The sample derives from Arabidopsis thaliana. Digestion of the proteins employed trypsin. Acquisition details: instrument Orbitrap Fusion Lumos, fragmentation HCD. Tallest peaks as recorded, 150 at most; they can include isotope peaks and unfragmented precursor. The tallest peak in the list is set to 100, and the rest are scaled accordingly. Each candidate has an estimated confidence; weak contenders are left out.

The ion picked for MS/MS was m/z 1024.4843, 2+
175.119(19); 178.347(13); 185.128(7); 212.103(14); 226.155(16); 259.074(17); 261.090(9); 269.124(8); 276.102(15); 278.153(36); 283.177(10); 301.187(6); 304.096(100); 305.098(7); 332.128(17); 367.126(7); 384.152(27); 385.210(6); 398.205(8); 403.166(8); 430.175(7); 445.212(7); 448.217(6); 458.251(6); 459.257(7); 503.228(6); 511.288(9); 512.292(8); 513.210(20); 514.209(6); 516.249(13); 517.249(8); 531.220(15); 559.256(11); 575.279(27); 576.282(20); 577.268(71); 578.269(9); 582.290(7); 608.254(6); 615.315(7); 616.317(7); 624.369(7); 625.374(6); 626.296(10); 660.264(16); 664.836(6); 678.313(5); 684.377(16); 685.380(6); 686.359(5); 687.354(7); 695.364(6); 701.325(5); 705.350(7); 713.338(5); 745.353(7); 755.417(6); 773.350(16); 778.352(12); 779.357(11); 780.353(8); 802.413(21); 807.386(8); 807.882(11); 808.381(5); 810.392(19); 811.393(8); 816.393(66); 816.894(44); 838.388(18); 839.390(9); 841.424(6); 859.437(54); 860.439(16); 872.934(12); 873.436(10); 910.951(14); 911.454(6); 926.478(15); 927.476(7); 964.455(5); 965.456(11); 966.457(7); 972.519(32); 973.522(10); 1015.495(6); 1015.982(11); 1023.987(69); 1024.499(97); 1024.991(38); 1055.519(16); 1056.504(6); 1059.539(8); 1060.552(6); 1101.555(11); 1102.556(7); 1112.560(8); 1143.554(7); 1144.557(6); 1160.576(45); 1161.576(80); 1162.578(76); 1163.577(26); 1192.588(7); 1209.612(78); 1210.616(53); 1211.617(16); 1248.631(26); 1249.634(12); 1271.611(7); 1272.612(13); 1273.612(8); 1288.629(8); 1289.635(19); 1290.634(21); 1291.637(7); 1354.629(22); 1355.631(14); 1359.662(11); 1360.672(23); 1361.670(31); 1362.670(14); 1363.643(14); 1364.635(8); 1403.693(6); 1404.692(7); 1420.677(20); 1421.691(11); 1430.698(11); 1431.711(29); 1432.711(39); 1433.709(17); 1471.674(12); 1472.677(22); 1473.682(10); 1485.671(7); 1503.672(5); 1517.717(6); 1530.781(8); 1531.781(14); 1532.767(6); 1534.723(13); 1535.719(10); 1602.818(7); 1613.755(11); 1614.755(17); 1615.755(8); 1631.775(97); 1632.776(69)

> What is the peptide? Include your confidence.
1) DGMLPNGDFELGPKPSDMK (highly likely)

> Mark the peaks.
- 269.124: int(PNG)
- 276.102: a3
- 278.153: y2
- 283.177: int(GPK)
- 304.096: b3
- 305.098: b3 13C
- 384.152: int(PNGD)
- 531.220: int(PNGDF)
- 559.256: y5-18
- 577.268: y5
- 578.269: y5 13C
- 660.264: int(PNGDFE)
- 687.354: y6-18
- 802.413: y7
- 807.386: y15-18^2
- 807.882: y15-17^2
- 808.381: y15-17^2 13C
- 816.393: y15^2
- 816.894: y15^2 13C
- 841.424: y8-18
- 859.437: y8
- 860.439: y8 13C
- 872.934: y16^2
- 873.436: y16^2 13C
- 972.519: y9
- 973.522: y9 13C
- 1101.555: y10
- 1102.556: y10 13C
- 1248.631: y11
- 1249.634: y11 13C
- 1420.677: y13
- 1421.691: y13 13C
- 1534.723: y14
- 1535.719: y14 13C
- 1613.755: y15-18
- 1614.755: y15-17
- 1615.755: y15-17 13C
- 1631.775: y15
- 1632.776: y15 13C

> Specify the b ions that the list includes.
b3.

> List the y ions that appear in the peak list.
y2, y5, y7, y8, y9, y10, y11, y13, y14, y15 and y16.

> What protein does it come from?
Protein DUF642 L-GALACTONO-1,4-LACTONE-RESPONSIVE GENE 2 (DGR2, Q94F20), residues 28 to 46; number of other genes with the same peptide: 2.

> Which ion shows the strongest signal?
The m/z 304.096 peak is b3, meaning the first 3 residues (DGM), charge 1+.